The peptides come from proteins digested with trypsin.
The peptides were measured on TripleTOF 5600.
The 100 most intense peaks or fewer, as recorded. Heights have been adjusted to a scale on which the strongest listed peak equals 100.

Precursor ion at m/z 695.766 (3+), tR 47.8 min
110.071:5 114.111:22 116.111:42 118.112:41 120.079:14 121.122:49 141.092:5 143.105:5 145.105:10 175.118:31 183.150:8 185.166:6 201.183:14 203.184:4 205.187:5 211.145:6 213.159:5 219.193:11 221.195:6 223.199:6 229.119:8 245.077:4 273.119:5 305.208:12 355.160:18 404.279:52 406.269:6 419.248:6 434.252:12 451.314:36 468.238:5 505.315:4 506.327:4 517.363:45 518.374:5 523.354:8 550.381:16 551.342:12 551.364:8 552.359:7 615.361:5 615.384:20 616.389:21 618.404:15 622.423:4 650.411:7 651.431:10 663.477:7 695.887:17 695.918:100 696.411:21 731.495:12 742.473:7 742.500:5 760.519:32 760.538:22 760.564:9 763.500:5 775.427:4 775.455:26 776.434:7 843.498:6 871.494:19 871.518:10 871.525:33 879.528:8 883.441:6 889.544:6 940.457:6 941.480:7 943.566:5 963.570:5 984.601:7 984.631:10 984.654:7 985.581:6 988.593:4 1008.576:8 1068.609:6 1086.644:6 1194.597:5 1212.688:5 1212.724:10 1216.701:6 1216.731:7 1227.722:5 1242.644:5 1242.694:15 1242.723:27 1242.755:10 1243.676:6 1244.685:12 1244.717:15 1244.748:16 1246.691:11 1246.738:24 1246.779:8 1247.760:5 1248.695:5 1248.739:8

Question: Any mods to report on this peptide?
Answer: Yes. To report: an iTRAQ 8-plex tag on the N-terminus and an iTRAQ 8-plex tag on K13.

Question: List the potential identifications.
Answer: [+304.2054]-VLPQELVELPLVK[+304.2054] (0.90)

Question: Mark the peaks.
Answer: b1 = 404.279 | reporter ion = 121.122 | b2 = 517.363 | reporter ion = 116.111 | reporter ion = 118.112 | y1 = 451.314 | y4 = 760.519 | reporter ion = 114.111 | internal PQE = 355.160 | y2 = 550.381 | y6-H2O = 984.631 | b8 = 1212.724 | b5 = 871.518 | y7²⁺ = 551.364 | b4 = 742.473 | b6 = 984.601 | y3 = 663.477

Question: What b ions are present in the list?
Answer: b1, b2, b4, b5, b6 and b8.